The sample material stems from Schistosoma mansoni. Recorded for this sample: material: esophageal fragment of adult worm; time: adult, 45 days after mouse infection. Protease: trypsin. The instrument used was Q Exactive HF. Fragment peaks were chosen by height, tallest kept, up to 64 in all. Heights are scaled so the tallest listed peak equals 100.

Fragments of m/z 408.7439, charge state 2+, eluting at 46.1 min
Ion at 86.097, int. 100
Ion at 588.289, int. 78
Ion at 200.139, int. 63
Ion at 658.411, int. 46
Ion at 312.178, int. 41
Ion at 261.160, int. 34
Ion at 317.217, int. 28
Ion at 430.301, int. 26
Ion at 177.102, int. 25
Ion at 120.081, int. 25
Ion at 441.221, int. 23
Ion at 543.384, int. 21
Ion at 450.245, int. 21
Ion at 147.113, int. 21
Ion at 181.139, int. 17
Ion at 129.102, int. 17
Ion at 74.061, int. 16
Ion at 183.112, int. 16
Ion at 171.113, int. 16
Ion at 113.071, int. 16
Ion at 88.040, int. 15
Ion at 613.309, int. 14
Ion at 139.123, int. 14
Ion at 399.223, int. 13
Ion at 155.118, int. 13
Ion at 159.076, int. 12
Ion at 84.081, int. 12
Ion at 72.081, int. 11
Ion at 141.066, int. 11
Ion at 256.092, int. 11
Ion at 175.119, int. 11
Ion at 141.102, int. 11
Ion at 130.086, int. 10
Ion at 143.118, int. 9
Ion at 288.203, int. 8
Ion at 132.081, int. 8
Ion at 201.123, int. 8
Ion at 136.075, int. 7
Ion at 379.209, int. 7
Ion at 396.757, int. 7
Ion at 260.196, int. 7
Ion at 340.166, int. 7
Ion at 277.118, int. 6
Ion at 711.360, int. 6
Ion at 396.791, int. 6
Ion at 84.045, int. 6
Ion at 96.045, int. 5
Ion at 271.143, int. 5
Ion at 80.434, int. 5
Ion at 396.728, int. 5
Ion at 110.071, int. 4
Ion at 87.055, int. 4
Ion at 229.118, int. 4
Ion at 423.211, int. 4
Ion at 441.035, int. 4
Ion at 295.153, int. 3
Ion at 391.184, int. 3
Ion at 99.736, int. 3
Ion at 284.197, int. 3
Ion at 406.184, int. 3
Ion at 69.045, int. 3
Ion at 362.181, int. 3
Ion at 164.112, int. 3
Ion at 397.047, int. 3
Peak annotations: y1 +K = 147.113, y2 +L = 260.196, y3 +G = 317.217, y4 +L = 430.301, y5 +L = 543.384, y6 +D = 658.411, b2 +GT = 159.076, y1-H2O = 129.102, y1-NH3 = 130.086, b2-H2O = 141.066, b3-H2O = 256.092, int(LLG) = 284.197, int(DLLG) = 399.223, imm T = 74.061, imm K-NH3 = 84.081, imm L/I = 86.097, imm D = 88.040
Suggested sequence: GTDLLGLK (very high, 99%)
Molecular formula: C36H65N9O12 | Precursor mass error: -2.5 ppm | Backbone bonds with an ion: 6 of 7